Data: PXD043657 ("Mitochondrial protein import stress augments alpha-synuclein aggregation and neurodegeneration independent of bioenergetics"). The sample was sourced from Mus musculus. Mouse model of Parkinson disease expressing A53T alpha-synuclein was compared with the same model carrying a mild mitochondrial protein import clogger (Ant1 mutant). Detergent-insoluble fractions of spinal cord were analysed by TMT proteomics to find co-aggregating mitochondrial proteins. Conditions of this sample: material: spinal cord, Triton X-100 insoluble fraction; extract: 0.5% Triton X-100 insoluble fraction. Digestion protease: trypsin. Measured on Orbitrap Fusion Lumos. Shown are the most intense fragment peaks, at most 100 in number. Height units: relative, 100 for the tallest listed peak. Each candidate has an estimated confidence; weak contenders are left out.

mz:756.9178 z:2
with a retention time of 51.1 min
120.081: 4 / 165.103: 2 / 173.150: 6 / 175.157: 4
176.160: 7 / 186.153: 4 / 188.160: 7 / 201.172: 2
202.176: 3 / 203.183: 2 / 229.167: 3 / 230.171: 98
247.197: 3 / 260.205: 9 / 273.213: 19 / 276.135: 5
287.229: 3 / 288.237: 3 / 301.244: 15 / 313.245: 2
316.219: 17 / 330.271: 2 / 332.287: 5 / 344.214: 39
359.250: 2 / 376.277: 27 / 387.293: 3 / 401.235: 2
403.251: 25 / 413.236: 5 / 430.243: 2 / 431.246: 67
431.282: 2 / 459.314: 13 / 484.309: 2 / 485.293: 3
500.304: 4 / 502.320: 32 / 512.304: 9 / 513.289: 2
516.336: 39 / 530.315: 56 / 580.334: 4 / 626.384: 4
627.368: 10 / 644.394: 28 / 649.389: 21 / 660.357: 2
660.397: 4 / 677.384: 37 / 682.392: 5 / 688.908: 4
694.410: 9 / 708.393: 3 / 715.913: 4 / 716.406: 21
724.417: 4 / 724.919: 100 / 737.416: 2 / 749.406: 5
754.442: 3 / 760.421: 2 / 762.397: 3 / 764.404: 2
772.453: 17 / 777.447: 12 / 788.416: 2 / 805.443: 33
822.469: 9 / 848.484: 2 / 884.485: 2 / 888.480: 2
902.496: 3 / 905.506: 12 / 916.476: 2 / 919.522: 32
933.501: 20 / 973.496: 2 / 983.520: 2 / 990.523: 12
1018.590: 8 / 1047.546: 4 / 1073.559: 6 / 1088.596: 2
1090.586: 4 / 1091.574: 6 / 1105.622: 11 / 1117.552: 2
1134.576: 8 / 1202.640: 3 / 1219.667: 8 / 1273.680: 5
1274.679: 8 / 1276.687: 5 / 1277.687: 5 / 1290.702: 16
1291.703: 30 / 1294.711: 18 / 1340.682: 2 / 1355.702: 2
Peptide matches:
#1 (tmt)-NSVFQQGM(ox)K(tmt) - 99%
Elemental formula: C60[13C]8H111N15[15N]2O19S
Intensity explained: 69%
Observed mass: 1511.821 Da
Ion assignments: 724.919 [parent-CH4SO++], 230.171 [intact tag], 431.246 [b2], 530.315 [b3], 516.336 [y3-CH4SO], 344.214 [b1], 677.384 [b4], 805.443 [b5], 502.320 [a3], 919.522 [y6-CH4SO], 644.394 [y4-CH4SO], 376.277 [y1], 403.251 [a2], 649.389 [a4], 933.501 [b6], 772.453 [y5-CH4SO], 316.219 [a1], 459.314 [y2-CH4SO], 990.523 [b7], 777.447 [a5], 905.506 [a6], 1105.622 [y8-CH4SO], 512.304 [b3-H2O], 1018.590 [y7-CH4SO], 1073.559 [b8-CH4SO], 413.236 [b2-H2O], 120.081 [imm F], 580.334 [y3], 708.393 [y4], 788.416 [b5-NH3], 916.476 [b6-NH3], 513.289 [b3-NH3], 973.496 [b7-NH3], 983.520 [y6], 660.357 [b4-NH3], 359.250 [y1-NH3]